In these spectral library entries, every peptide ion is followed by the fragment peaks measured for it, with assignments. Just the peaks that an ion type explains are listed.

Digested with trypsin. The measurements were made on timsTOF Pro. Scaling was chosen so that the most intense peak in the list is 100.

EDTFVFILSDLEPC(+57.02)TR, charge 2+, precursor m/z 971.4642
[346.123,6] (b3) | [465.195,6] (a4) |
[475.181,18] (b4-H2O) | [493.192,21] (b4) |
[533.247,100] (y4) | [564.261,14] (a5) |
[574.248,19] (b5-H2O) | [592.256,37] (b5) |
[662.289,29] (y5) | [711.330,4] (a6) |
[721.316,20] (b6-H2O) | [739.327,41] (b6) |
[775.373,25] (y6) | [824.416,6] (a7) |
[834.401,17] (b7-H2O) | [852.409,42] (b7) |
[890.400,31] (y7) | [947.487,7] (b8-H2O) |
[965.491,24] (b8) | [977.431,74] (y8) |
[1052.522,7] (b9) | [1090.515,75] (y9) |
[1203.599,34] (y10) | [1350.664,29] (y11) |
[1409.684,10] (b12)
Confidence: 0.99

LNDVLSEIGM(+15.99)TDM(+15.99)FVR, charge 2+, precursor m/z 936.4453
[343.158,43] (b3) | [414.234,19] (a4) |
[425.203,13] (b4-NH3) | [442.228,44] (b4) |
[527.318,13] (a5) | [555.313,18] (b5) |
[642.347,13] (b6) | [683.310,12] (y5) |
[753.367,21] (b7-H2O) | [771.381,32] (b7) |
[784.361,27] (y6) | [866.455,28] (b8-H2O) |
[884.465,18] (b8) | [931.402,13] (y7) |
[988.415,100] (y8) | [1101.497,27] (y9) |
[1166.536,14] (y10-CH4SO) | [1253.569,13] (y11-CH4SO) |
[1317.568,19] (y11) | [1366.657,14] (y12-CH4SO) |
[1430.654,31] (y12)
Confidence: 0.99